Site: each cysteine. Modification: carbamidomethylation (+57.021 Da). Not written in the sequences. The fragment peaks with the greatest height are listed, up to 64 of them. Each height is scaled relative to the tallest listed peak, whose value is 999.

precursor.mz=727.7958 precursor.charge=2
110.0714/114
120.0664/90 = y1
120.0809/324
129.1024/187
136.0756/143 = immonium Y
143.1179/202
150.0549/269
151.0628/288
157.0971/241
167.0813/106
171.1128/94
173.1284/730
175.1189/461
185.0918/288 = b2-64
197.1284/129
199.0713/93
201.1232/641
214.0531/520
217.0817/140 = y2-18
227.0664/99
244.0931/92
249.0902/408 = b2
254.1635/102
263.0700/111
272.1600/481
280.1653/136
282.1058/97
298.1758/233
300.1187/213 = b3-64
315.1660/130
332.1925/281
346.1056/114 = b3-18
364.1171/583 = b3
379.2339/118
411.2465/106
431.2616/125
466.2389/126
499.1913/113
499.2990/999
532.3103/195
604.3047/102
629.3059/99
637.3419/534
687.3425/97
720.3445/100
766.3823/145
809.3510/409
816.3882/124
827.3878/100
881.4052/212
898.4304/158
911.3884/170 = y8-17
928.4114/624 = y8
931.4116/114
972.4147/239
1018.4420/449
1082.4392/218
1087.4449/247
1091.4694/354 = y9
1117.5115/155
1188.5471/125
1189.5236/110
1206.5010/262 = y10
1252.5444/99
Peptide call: TM(+15.99)DYPRPDNNDT
Conf.: 0.90
Chemical formula: C58H87N17O25S | Monoisotopic mass: 1453.5780 Da | Bond coverage: 4 of 11 | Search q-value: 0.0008 | Precursor neutral mass: 1453.577 Da

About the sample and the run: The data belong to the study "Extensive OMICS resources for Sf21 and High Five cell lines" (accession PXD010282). The study covers Spodoptera frugiperda and Trichoplusia ni. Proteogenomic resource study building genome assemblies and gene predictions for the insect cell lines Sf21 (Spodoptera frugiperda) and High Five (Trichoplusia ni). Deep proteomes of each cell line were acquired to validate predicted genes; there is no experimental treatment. Cleavage enzyme: trypsin. The peak lists were processed by MaxQuant, which moves fragments of known charge to their 1+ m/z.